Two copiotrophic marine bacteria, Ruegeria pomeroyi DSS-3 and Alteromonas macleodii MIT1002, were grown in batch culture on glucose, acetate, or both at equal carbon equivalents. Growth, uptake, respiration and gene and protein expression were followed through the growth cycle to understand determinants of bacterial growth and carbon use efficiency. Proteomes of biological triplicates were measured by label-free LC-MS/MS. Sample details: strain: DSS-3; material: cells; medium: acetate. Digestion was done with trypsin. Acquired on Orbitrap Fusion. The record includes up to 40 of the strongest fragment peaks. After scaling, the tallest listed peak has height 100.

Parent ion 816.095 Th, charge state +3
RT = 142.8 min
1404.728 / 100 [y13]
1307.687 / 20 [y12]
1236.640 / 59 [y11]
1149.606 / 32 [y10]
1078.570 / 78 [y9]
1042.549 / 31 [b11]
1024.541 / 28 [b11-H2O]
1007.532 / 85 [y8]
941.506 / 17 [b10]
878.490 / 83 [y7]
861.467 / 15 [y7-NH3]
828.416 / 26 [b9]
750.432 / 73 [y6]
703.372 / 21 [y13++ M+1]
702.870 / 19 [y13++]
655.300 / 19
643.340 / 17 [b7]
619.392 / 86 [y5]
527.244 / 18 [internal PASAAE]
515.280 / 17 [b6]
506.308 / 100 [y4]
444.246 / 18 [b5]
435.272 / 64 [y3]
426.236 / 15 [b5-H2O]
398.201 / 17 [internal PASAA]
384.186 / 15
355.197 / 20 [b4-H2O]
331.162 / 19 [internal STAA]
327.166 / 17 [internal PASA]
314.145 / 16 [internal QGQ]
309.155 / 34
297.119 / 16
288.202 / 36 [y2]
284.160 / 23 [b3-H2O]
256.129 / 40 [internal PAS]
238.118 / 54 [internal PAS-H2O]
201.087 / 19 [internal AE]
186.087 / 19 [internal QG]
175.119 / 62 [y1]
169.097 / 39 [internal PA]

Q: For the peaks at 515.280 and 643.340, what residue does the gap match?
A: Between the peaks lies a gap of 128.060, matching glutamine (Q), for which the residue mass is 128.059.

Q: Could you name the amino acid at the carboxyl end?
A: R (arginine).

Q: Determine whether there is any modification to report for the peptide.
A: None.

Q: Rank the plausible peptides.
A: LSTAAAQGQLTPASAAEQMLAFLR (0.99)

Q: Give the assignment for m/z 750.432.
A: You are looking at y6 at m/z 750.432, which corresponds to the last 6 residues (MLAFLR), charge 1+.

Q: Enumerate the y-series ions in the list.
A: y1, y2, y3, y4, y5, y6, y7, y8, y9, y10, y11, y12 and y13.

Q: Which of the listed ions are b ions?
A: b5, b6, b7, b9, b10 and b11.

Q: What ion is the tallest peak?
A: Peak at m/z 506.308, assigned y4: the last 4 residues (AFLR), charge 1+.